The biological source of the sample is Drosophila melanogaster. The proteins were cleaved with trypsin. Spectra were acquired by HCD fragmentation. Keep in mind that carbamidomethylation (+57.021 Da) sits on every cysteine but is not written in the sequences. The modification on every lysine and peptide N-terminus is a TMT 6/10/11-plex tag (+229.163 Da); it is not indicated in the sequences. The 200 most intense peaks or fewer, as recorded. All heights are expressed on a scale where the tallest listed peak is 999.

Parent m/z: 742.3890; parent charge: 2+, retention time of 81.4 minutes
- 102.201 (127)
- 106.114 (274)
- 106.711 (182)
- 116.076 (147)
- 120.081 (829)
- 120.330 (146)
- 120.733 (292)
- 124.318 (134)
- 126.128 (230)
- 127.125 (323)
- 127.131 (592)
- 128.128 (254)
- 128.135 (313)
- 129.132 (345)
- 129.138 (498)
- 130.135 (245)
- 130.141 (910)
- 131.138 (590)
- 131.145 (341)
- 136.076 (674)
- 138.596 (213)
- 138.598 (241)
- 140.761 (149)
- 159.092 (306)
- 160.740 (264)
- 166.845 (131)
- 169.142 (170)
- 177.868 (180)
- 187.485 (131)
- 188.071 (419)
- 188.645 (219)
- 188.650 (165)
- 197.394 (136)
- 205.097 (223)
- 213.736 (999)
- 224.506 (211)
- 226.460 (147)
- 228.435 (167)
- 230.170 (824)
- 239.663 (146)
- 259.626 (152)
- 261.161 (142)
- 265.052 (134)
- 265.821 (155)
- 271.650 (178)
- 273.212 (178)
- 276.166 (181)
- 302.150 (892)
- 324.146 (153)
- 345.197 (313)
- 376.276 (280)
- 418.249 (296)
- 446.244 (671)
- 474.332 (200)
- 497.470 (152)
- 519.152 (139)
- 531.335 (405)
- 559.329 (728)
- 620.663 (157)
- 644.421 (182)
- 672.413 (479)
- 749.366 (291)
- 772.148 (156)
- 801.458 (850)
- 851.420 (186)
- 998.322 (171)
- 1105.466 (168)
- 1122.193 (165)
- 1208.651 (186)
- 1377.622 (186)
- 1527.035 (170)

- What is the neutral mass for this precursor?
  1482.763 Da, from (m/z − 1.00728) × 2.

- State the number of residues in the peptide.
  Residues: 10.

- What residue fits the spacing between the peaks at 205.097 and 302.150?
  For a gap of 97.053, the match is proline (P), with residue mass 97.053.

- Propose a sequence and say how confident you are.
  DTLIEFYAPW
Confidence: very high

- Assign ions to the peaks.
  y1	205.097
y2	302.150
b1	345.197
b2	446.244
b3	559.329
b4	672.413
b5	801.458
a2	418.249
a3	531.335
a4	644.421
imm F	120.081
imm Y	136.076
imm W	159.092
intact tag	230.170
tag reporter	126.128
tag reporter	127.125
tag reporter	127.131
tag reporter	128.128
tag reporter	128.135
tag reporter	129.132
tag reporter	129.138
tag reporter	130.135
tag reporter	130.141
tag reporter	131.138
tag reporter	131.145

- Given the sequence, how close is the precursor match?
  +2.5 ppm, based on a calculated m/z of 742.3872.